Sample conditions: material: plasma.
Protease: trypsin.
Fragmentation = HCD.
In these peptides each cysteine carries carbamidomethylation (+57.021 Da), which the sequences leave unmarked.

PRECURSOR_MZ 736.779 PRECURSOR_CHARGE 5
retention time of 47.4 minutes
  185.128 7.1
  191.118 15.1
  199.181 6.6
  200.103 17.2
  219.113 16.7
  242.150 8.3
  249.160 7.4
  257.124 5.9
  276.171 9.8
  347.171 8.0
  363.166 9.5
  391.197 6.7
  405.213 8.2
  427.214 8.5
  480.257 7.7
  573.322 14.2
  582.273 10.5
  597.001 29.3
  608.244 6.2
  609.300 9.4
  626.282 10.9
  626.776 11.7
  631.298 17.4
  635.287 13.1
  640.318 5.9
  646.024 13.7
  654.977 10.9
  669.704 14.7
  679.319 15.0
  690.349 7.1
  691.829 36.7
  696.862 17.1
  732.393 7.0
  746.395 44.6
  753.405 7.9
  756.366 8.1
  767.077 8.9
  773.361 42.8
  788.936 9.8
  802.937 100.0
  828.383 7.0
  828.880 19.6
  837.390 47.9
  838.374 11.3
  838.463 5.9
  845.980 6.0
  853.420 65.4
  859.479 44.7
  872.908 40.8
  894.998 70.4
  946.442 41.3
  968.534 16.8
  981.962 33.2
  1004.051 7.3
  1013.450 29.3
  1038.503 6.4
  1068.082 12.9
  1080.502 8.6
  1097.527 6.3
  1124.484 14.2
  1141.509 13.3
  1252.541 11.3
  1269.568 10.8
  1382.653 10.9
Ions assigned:
480.26  y4
609.30  y5 +E
756.37  y6 +F
853.42  y7 +P
427.21  y7²⁺
1013.45  y8 +C
1141.51  y9 +Q
1269.57  y10 +Q
635.29  y10²⁺
1382.65  y11 +L
691.83  y11²⁺
773.36  y12²⁺ +Y
837.39  y13²⁺ +Q
872.91  y14²⁺ +A
582.27  y14³⁺
946.44  y15²⁺ +F
631.30  y15³⁺
981.96  y16²⁺ +A
654.98  y16³⁺
1038.50  y17²⁺ +I
276.17  b2 +FK
391.20  b3 +D
690.35  b6 +LGE
1080.50  b9 +ENF
640.32  b11²⁺ +KA
696.86  b12²⁺ +L
746.40  b13²⁺ +V
802.94  b14²⁺ +L
859.48  b15²⁺ +I
573.32  b15³⁺
895.00  b16²⁺ +A
597.00  b16³⁺
968.53  b17²⁺ +F
646.02  b17³⁺
1004.05  b18²⁺ +A
669.70  b18³⁺
1068.08  b19²⁺ +Q
1124.48  y9-NH3
1252.54  y10-NH3
626.28  y10-H2O²⁺
626.78  y10-NH3²⁺
828.38  y13-H2O²⁺
828.88  y13-NH3²⁺
185.13  AL internal
191.12  AF-CO internal
200.10  AQ internal
219.11  AF internal
242.15  LQ internal
257.12  QQ internal
347.17  FAQ internal
363.17  AQY internal
405.21  QYL internal
608.24  PFED(-18.01)H internal
Candidate sequences:
#1 FKDLGEENFKALVLIAFAQYLQQCPFED(-18.01)HVK, 0.85
#2 another sequence or form, 0.15
Modified residues: dehydration on D28; Monoisotopic mass: 3678.8545 Da; Bonds covered: 21 of 30; Observed mass: 3678.859 Da; Residues whose order the peaks leave open: F1-K2, L4-E6, E7-F9, K10-A11, D28-K31